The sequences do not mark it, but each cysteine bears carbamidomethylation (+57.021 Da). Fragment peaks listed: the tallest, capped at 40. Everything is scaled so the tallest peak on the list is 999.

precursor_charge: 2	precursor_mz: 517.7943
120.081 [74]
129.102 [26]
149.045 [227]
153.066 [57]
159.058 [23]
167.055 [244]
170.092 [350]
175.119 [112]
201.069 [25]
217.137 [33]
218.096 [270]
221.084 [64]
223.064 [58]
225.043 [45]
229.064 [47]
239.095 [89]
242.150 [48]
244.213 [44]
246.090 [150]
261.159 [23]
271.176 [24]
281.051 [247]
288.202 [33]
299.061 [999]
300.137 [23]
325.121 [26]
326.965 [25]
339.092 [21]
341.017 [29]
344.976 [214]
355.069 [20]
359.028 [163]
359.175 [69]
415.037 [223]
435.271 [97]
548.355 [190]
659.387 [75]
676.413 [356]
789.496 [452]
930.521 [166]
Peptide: NMLQLFLR
Posterior probability: 99%
Molecular formula: C47H79N13O11S
Calculated mass: 1033.5743 Da
Order not shown by the fragments: N1-M2
Ion assignments: 175.119 -> y1; 288.202 -> y2; 435.271 -> y3; 548.355 -> y4; 676.413 -> y5; 789.496 -> y6; 246.090 -> b2; 359.175 -> b3; 271.176 -> y2-NH3; 659.387 -> y5-NH3; 229.064 -> b2-NH3; 218.096 -> a2; 120.081 -> imm. F

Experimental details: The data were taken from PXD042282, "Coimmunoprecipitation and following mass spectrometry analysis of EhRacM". Sample from Entamoeba histolytica HM-1:IMSS. Experimental condition: strain: HM-1:IMSS; material: trophozoites; genotype: empty vector (pEhEx-HA mock); treatment: DSP crosslinking; medium: BIS medium; extract: anti-HA co-immunoprecipitation eluate. Protease used: trypsin. The experiment used Orbitrap Fusion Lumos as its mass spectrometer.